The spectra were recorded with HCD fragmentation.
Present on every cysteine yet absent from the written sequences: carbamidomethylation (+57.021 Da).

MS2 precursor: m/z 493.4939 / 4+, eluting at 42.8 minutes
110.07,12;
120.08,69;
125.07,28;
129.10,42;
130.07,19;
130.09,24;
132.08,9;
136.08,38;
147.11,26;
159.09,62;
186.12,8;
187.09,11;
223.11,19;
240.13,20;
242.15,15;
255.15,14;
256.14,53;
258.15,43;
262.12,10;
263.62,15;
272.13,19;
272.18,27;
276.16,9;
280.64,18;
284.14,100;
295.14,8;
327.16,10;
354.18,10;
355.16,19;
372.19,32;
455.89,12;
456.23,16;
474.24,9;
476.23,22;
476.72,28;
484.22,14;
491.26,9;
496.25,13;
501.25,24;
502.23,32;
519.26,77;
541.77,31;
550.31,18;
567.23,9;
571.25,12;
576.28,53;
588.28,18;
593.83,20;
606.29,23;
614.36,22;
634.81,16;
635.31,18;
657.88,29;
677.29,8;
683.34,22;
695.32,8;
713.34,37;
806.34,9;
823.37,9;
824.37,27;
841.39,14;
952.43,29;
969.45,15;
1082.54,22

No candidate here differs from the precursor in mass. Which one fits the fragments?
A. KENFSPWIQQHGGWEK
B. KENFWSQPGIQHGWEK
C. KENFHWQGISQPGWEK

(A)

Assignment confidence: 99%
Fragment ions:
y1 147.11
y2 276.16
y5 576.28
y6 713.34
y7 841.39
y8 969.45
y9 1082.54
y9++ 541.77
y10++ 634.81
y11++ 683.34
y11+++ 455.89
b2 258.15
b3 372.19
b4 519.26
b5 606.29
y1-H2O 129.10
y1-NH3 130.09
y3-NH3++ 223.11
y7-NH3 824.37
y8-NH3 952.43
y8-H2O++ 476.23
y8-NH3++ 476.72
b2-H2O 240.13
b3-H2O 354.18
b3-NH3 355.16
b4-H2O 501.25
b4-NH3 502.23
b5-H2O 588.28
b5-NH3++ 295.14
a4 491.26
IQ internal 242.15
PW-CO internal 256.14
NF internal 262.12
PW internal 284.14
imm. H 110.07
imm. F 120.08
imm. W 159.09
y11+++ M+1 456.23
y10++ M+1 635.31